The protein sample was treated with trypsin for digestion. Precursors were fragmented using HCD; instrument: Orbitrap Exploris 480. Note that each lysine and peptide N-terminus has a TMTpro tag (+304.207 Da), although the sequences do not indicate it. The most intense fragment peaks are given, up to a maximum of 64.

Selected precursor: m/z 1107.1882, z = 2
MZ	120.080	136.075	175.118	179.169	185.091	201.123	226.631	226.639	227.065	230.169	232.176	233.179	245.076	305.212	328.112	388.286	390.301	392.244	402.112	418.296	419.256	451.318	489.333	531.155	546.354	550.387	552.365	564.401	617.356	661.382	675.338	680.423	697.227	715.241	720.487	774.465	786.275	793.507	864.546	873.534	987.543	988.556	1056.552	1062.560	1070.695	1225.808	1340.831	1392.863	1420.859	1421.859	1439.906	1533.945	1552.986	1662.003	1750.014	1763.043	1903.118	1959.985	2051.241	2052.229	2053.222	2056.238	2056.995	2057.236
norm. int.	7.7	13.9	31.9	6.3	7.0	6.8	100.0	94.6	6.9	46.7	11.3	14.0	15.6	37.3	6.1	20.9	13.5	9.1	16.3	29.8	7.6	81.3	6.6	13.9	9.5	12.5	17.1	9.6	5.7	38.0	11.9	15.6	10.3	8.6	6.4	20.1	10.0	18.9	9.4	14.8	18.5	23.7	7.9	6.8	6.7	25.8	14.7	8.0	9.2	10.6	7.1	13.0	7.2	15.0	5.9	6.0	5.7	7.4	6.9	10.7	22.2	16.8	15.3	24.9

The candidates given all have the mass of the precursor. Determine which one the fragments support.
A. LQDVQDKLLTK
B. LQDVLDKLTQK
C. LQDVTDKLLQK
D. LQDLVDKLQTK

Option D.

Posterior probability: 0.99
Marked peaks: 451.318 is y1, 552.365 is y2, 680.423 is y3, 793.507 is y4, 1225.808 is y5, 1340.831 is y6, 1439.906 is y7, 1552.986 is y8, 418.296 is b1, 546.354 is b2, 661.382 is b3, 774.465 is b4, 873.534 is b5, 988.556 is b6, 1420.859 is b7, 1533.945 is b8, 1662.003 is b9, 1763.043 is b10, 390.301 is a1, 1392.863 is a7, 305.212 is tag ion, 1421.859 is b7 13C